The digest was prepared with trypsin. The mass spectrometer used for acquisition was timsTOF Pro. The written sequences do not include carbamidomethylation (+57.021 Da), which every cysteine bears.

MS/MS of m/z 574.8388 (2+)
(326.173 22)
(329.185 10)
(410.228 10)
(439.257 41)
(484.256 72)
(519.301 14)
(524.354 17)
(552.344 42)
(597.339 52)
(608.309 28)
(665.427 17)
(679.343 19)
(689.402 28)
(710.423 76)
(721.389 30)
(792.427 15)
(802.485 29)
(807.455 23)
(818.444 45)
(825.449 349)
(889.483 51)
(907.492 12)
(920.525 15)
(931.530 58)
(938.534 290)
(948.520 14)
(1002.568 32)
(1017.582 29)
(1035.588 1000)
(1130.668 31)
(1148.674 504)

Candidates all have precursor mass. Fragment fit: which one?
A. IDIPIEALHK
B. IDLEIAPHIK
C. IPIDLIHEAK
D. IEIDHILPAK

C, IPIDLIHEAK. Matching b and y ions: 6 for A, 3 for B, 12 for C and 5 for D.

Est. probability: 99%
Annotation: 1035.588 = y9 | 1148.674 = parent | 825.449 = y7 | 938.534 = y8 | 710.423 = y6 | 484.256 = y4 | 931.530 = b8 | 597.339 = y5 | 552.344 = b5 | 439.257 = b4 | 1002.568 = b9 | 802.485 = b7 | 1017.582 = y9-H2O | 689.402 = PIDLIH internal | 326.173 = PID internal | 665.427 = b6 | 920.525 = y8-H2O | 329.185 = y3-H2O